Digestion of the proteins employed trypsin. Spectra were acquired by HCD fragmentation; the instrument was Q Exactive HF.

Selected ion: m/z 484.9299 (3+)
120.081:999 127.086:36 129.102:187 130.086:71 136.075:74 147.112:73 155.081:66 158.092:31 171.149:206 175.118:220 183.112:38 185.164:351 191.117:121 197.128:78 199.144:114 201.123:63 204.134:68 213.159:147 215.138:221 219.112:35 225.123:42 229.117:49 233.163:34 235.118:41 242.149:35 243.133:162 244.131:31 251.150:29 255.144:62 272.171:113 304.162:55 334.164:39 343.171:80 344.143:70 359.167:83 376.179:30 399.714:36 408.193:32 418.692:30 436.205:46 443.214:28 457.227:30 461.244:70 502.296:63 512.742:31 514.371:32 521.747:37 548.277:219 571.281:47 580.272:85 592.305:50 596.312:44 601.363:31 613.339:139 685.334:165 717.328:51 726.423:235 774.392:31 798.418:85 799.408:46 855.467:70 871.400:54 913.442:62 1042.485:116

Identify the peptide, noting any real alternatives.
1. LVVVEDLHSGTQR - firm, 99%

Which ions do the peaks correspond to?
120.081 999 n/a
127.086 36 n/a
129.102 187 n/a
130.086 71 n/a
136.075 74 n/a
147.112 73 n/a
155.081 66 n/a
158.092 31 y1-NH3
171.149 206 n/a
175.118 220 y1
183.112 38 n/a
185.164 351 a2
191.117 121 n/a
197.128 78 n/a
199.144 114 n/a
201.123 63 n/a
204.134 68 n/a
213.159 147 b2
215.138 221 n/a
219.112 35 n/a
225.123 42 n/a
229.117 49 n/a
233.163 34 n/a
235.118 41 n/a
242.149 35 n/a
243.133 162 n/a
244.131 31 n/a
251.150 29 n/a
255.144 62 n/a
272.171 113 n/a
304.162 55 n/a
334.164 39 y6-H2O 2+
343.171 80 y6 2+
344.143 70 int. VED
359.167 83 n/a
376.179 30 n/a
399.714 36 y7 2+
408.193 32 n/a
418.692 30 n/a
436.205 46 n/a
443.214 28 int. VVED
457.227 30 y8 2+
461.244 70 y4
502.296 63 n/a
512.742 31 y9-H2O 2+
514.371 32 n/a
521.747 37 y9 2+
548.277 219 y5
571.281 47 y10 2+
580.272 85 n/a
592.305 50 n/a
596.312 44 n/a
601.363 31 n/a
613.339 139 n/a
685.334 165 y6
717.328 51 n/a
726.423 235 n/a
774.392 31 n/a
798.418 85 y7
799.408 46 n/a
855.467 70 n/a
871.400 54 n/a
913.442 62 y8
1042.485 116 y9